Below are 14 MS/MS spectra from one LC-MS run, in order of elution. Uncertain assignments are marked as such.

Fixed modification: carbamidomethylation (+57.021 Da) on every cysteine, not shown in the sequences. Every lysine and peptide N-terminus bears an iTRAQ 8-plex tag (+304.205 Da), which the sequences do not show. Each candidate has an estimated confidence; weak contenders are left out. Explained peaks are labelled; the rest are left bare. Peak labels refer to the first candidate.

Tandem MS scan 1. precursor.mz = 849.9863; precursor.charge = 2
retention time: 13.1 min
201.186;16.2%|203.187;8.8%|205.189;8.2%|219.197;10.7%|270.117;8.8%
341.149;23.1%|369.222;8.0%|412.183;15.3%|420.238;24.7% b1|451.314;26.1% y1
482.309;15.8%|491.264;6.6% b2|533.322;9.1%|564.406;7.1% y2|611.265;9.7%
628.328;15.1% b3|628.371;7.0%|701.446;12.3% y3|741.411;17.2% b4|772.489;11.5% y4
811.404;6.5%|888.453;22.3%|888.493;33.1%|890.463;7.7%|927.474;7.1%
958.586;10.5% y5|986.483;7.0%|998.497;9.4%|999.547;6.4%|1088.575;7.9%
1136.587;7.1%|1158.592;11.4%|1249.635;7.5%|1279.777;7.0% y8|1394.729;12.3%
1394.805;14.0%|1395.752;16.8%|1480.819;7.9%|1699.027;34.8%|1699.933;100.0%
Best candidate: DAHLWAHIK
ID confidence: very high
Modifications: only the fixed ones
Intensity explained: 23%
Bonds covered: 8 of 8

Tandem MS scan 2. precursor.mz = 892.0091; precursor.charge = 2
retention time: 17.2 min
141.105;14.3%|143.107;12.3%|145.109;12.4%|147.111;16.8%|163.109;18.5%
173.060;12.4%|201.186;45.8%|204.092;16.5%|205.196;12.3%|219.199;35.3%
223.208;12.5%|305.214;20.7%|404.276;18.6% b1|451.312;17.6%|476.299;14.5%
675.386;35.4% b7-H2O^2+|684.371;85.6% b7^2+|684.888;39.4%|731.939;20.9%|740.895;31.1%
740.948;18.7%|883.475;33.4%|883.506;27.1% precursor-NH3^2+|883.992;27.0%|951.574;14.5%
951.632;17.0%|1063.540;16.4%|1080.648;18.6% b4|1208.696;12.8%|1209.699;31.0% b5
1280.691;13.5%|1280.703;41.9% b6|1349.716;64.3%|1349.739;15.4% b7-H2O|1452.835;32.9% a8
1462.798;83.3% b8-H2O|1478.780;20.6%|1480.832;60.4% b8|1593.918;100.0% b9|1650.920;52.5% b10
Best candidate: VKDEEASLIGN
ID confidence: very high
Modifications: only the fixed ones
Intensity explained: 50%
Bonds covered: 8 of 10

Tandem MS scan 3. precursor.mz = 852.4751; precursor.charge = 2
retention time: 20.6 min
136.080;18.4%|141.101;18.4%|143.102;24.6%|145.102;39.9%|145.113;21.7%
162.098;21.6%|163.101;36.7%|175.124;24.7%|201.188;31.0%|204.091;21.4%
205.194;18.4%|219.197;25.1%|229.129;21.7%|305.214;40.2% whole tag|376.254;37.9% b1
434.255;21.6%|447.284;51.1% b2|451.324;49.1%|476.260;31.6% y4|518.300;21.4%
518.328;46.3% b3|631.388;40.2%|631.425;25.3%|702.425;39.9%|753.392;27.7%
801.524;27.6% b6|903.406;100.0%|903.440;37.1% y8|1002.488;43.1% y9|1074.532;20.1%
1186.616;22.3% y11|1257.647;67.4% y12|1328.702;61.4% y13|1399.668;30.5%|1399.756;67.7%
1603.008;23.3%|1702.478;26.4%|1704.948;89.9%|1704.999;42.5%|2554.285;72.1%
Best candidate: AAALAVPTNDMAVR
ID confidence: high
Modifications: only the fixed ones
Intensity explained: 31%
Bonds covered: 6 of 13

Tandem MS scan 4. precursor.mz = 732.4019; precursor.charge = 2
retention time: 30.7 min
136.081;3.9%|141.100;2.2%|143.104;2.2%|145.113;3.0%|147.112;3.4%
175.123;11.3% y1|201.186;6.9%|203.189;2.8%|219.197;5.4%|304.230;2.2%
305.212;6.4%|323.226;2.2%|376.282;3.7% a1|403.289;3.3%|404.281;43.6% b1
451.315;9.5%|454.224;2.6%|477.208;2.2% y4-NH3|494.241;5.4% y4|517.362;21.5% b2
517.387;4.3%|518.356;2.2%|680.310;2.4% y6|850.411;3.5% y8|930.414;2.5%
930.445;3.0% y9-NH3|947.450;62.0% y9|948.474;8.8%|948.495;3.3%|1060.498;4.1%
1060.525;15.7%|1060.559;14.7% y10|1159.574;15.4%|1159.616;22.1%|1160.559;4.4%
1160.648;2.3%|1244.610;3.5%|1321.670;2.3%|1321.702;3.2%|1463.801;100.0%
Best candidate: VIPGLGEFGDR
ID confidence: very high
Modifications: only the fixed ones
Intensity explained: 41%
Bonds covered: 6 of 10

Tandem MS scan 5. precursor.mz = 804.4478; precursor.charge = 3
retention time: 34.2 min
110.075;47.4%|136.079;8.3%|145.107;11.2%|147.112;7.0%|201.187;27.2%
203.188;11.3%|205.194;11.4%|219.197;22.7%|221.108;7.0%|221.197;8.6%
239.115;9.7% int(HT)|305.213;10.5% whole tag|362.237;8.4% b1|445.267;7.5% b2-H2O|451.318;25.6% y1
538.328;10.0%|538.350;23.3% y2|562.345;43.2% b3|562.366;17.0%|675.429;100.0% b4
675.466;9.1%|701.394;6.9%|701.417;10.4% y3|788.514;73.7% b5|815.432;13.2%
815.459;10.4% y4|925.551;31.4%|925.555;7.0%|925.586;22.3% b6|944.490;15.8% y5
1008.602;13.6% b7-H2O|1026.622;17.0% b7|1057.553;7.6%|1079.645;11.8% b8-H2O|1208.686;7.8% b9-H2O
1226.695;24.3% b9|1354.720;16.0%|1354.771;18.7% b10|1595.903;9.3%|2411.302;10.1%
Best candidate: GTVLIHTAEQLENYSK
ID confidence: very high
Modifications: only the fixed ones
Intensity explained: 60%
Bonds covered: 13 of 15
From protein: CCT-theta (Ahy_A10g046958, A0A445B155)
Position in protein: 259-274

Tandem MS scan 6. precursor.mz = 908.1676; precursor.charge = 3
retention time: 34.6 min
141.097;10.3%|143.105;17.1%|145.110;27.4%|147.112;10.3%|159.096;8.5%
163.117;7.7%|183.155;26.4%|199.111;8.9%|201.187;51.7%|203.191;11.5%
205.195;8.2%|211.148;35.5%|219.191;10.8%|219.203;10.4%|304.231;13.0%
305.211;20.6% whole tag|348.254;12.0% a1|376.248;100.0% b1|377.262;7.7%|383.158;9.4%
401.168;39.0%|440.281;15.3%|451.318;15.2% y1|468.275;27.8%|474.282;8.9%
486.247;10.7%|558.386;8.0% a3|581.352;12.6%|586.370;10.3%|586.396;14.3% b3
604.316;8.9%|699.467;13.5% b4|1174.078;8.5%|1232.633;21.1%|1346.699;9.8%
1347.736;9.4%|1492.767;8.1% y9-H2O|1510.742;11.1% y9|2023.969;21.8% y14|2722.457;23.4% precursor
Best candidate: APILPTSDLPENFDWRDK
ID confidence: high
Modifications: only the fixed ones
Intensity explained: 35%
Bonds covered: 5 of 17
From protein: Cysteine proteinase (Ahy_B06g079858, A0A444YGD5)
Position in protein: 119-136

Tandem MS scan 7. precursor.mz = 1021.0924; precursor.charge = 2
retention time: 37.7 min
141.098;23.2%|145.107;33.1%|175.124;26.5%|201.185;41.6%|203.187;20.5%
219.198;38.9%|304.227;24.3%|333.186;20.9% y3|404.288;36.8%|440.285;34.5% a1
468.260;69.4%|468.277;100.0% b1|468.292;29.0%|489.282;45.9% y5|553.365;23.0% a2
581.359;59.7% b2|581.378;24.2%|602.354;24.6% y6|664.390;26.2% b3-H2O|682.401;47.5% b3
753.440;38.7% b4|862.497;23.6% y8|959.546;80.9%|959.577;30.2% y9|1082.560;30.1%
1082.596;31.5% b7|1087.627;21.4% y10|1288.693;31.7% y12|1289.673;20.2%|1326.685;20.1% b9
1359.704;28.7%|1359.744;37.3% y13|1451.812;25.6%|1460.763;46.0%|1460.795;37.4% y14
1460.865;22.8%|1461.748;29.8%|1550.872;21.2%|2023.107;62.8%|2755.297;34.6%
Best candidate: YLTASNQPFLLGVTGR
ID confidence: very high
Modifications: only the fixed ones
Intensity explained: 46%
Bonds covered: 11 of 15

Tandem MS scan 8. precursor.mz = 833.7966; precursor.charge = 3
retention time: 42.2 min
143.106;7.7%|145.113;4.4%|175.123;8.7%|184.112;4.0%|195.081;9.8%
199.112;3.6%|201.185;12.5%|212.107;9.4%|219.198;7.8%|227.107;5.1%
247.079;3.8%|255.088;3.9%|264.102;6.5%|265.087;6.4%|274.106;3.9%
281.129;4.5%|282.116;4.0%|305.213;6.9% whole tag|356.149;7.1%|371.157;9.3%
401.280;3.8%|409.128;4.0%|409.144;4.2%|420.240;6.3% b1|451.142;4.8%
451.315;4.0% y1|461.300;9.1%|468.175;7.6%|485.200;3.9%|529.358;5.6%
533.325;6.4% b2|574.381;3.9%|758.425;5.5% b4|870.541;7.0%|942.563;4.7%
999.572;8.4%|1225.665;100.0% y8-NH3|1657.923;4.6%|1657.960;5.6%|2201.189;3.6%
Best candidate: DIPQWELAAEVTPYMK
ID confidence: high
Modifications: only the fixed ones
Intensity explained: 39%
Bonds covered: 4 of 15

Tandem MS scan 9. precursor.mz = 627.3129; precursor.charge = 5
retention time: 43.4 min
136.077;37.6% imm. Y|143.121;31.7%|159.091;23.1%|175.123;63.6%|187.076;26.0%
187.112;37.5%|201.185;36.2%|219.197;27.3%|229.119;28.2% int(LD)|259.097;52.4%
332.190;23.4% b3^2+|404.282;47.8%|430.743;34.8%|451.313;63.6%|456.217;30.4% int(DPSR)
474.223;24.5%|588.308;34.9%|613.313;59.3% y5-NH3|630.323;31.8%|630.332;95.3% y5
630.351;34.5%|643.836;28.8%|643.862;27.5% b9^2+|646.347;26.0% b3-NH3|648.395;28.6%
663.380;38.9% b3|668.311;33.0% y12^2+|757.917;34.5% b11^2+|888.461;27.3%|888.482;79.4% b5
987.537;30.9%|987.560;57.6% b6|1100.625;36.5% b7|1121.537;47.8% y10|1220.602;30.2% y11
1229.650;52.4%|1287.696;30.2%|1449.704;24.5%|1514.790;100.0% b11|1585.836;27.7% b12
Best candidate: SRDPQVLEGLDAVLDVGGVYDPSRDR
ID confidence: high
Modifications: only the fixed ones
Intensity explained: 51%
Bonds covered: 11 of 25

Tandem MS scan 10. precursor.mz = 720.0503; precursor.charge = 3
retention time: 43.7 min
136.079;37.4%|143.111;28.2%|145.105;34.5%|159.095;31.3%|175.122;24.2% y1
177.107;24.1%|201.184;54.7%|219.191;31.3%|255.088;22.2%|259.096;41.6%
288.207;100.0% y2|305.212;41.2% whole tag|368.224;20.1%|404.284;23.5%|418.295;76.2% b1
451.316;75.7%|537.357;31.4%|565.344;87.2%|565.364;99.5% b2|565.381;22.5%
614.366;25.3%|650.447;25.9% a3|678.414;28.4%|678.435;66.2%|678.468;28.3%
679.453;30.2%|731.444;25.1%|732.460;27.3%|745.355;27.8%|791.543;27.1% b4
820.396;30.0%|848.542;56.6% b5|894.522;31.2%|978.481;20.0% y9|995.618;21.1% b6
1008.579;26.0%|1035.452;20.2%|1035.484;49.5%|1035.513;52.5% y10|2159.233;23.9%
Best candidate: LFIIGFQGGTSTQTDLR
ID confidence: very high
Modifications: only the fixed ones
Intensity explained: 35%
Bonds covered: 9 of 16

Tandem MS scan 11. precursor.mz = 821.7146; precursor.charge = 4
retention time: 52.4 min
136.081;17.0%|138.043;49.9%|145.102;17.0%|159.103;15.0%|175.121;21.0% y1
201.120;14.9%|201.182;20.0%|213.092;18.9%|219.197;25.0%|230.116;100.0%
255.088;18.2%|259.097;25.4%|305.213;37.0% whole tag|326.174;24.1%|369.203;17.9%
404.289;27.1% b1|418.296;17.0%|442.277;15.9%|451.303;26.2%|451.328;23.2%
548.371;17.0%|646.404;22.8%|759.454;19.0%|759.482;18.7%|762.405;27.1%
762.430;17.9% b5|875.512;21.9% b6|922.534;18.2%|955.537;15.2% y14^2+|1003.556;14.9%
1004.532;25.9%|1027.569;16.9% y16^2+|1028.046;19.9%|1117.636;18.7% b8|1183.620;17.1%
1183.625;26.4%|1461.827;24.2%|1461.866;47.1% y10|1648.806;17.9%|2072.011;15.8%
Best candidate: VTDAAIELLGSLGYDPNYGARPVKR
ID confidence: high
Modifications: only the fixed ones
Intensity explained: 23%
Bonds covered: 8 of 24

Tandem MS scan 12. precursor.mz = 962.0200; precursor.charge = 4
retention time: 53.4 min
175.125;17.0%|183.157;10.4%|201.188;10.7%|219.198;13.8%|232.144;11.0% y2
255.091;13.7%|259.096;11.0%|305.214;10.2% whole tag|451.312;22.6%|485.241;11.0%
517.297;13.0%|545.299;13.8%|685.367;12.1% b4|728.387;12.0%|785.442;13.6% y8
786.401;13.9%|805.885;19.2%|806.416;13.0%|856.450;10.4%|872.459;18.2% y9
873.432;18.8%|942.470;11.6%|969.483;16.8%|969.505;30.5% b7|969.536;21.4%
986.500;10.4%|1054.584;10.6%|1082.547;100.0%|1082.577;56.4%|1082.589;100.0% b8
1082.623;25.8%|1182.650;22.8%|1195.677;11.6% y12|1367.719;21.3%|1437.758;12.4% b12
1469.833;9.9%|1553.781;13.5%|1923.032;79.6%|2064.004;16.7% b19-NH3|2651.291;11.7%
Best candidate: HAGDLGNIVANADGVAEATIVDNQIPLSGPNSVVGR
ID confidence: low

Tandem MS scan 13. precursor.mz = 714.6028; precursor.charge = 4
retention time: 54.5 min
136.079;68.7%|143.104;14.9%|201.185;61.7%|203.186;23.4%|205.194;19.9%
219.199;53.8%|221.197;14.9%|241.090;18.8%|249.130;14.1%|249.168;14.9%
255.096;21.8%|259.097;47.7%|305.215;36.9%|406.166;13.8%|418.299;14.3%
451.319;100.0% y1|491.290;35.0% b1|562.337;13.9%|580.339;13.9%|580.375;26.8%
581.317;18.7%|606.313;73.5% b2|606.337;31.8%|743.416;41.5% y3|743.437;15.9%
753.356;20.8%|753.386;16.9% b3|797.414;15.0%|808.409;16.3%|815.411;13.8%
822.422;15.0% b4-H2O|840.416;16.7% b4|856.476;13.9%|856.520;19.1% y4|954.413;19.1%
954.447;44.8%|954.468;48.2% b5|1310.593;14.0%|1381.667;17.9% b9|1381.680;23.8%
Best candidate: WDFSNLENAFEEGGVLYEK
ID confidence: very high
Modifications: only the fixed ones
Intensity explained: 34%
Bonds covered: 9 of 18
From protein: Protein HEAT INTOLERANT 4-like (Ahy_B03g063484, A0A444ZXA3)
Position in protein: 68-86

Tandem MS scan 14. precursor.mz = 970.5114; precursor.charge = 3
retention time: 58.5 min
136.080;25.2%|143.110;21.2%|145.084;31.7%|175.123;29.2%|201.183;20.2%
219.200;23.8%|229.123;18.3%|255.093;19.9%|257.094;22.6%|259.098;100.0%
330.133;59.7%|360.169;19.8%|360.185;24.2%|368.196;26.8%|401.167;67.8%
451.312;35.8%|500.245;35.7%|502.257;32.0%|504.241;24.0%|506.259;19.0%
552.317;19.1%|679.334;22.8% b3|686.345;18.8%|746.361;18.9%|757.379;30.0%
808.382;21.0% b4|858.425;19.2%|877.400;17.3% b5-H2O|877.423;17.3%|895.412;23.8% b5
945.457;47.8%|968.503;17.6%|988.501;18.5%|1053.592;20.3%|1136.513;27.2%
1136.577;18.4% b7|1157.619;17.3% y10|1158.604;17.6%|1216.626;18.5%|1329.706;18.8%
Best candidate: DMQESIQQNLNFVLSTAPIWDR
ID confidence: low

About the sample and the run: The material is from Arachis hypogaea. iTRAQ-labelled peptides pooled, fractionated by high-pH (pH 9.8) reversed-phase HPLC on a Prominence system, fractions analysed on a TripleTOF 5600. Digestion of the proteins employed trypsin. Acquired on TripleTOF 5600.